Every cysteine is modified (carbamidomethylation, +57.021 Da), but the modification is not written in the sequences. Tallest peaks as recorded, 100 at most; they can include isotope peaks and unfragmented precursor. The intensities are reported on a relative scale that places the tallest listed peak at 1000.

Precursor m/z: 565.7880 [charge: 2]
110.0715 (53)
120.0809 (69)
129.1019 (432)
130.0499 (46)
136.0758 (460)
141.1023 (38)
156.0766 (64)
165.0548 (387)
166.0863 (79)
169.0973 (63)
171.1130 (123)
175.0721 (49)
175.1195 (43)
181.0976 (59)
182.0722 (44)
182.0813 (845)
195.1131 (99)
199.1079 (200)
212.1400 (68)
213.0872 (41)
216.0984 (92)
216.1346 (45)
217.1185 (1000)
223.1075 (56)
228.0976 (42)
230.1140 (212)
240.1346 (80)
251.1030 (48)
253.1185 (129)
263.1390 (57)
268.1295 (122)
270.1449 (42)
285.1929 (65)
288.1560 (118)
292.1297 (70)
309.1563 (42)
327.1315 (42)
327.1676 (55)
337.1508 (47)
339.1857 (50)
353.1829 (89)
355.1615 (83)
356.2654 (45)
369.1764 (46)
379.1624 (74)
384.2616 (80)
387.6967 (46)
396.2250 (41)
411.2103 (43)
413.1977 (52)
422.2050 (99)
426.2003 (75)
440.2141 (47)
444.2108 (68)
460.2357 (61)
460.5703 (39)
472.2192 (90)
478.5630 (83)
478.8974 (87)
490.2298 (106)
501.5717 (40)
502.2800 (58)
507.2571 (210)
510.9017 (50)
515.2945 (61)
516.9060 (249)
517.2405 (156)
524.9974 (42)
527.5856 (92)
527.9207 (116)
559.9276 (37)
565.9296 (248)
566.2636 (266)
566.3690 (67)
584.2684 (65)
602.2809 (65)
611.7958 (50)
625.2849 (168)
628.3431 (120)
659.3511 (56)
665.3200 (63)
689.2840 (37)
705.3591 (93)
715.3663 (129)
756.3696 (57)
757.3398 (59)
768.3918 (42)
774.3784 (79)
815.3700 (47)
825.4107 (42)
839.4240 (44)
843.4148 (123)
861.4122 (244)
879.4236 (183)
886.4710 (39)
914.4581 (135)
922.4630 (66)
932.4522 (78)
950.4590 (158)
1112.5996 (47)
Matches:
1. KEENTIQAPT (confidence 90%)
Chemical formula: C47H79N13O19
Calculated monoisotopic mass: 1129.5615 Da
Explained intensity: 19%
Protein: Fanconi anemia group I protein (CELE_D2030.3, P90790)
Protein's organism: Caenorhabditis elegans
Observed mass: 1129.561 Da
Residues whose order the peaks leave open: K1-T5, P9-T10
Peak annotations: 199.1079 = y2-H2O | 217.1185 = y2 | 240.1346 = b2-H2O | 270.1449 = y3-H2O | 288.1560 = y3 | 369.1764 = b3-H2O | 584.2684 = b5-H2O | 602.2809 = b5 | 715.3663 = b6 | 825.4107 = b7-H2O | 843.4148 = b7 | 914.4581 = b8

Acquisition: The sample was obtained from Caenorhabditis elegans. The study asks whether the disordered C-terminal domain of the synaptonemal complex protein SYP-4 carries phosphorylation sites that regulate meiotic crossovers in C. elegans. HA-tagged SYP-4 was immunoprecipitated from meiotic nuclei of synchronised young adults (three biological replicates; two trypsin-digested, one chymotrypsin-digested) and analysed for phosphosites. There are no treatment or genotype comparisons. Digestion protease: chymotrypsin.